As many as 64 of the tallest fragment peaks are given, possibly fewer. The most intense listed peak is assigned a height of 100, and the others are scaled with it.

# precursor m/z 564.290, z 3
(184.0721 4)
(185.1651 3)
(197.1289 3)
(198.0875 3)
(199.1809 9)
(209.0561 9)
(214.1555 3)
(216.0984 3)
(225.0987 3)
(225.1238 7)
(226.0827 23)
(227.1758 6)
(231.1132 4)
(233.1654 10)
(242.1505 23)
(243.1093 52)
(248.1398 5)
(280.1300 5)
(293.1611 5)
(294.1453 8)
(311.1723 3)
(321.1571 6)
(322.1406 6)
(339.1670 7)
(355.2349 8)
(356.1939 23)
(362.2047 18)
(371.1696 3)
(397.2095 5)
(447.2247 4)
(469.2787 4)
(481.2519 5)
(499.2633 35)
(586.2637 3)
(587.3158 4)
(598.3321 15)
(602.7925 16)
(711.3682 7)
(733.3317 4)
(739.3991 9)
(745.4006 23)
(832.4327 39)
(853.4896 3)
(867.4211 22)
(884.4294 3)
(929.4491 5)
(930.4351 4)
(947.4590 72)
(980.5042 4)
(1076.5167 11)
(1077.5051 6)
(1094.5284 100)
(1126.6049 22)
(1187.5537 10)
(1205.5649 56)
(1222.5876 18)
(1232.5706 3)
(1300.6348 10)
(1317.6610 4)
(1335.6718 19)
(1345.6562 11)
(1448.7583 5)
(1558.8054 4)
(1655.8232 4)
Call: NQILQFN(+0.98)SFVHSQK
Confidence: confident, 99%
Modifications: deamidation on N7
Bonds covered: 10 of 13
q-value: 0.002
Order not shown by the fragments: N1-Q2, S12-K14
Ion assignments:
m/z 198.0875: internal-SQ-H2O
m/z 199.1809: internal-IL-CO
m/z 214.1555: internal-QI-CO
m/z 216.0984: internal-SQ
m/z 225.0987: b(2)-H2O
m/z 226.0827: b(2)-NH3
m/z 227.1758: internal-IL
m/z 242.1505: internal-QI
m/z 243.1093: b(2)
m/z 339.1670: b(3)-NH3
m/z 355.2349: internal-QIL
m/z 356.1939: b(3)
m/z 362.2047: y(3)
m/z 469.2787: b(4)
m/z 481.2519: y(4)-H2O
m/z 499.2633: y(4)
m/z 598.3321: y(5)
m/z 602.7925: y(10)-H2O^2
m/z 745.4006: y(6)
m/z 832.4327: y(7)
m/z 930.4351: y(8)-NH3
m/z 947.4590: y(8)
m/z 1076.5167: b(9)-NH3
m/z 1077.5051: y(9)-NH3
m/z 1094.5284: y(9)
m/z 1205.5649: y(10)-NH3
m/z 1222.5876: y(10)
m/z 1317.6610: y(11)-H2O
m/z 1335.6718: y(11)
m/z 1448.7583: y(12)
m/z 1558.8054: y(13)-H2O

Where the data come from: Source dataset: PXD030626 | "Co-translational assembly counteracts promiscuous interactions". The biological source of the sample is Saccharomyces cerevisiae. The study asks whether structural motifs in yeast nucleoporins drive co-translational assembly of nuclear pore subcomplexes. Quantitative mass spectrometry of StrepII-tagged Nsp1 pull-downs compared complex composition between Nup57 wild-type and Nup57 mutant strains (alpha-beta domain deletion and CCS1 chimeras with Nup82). Strep-Tactin affinity pull-down eluates reduced (TCEP), alkylated (IAA), S-trap tryptic digestion, OASIS desalting; nano-LC C18 (50 cm) 90 min gradient, data-dependent HCD on Orbitrap Fusion Lumos. Experimental condition: material: affinity pull-down eluate. Digestion enzyme: trypsin. These spectra were measured on Orbitrap Fusion Lumos. The software merged each recognised isotope cluster into one peak at charge 1.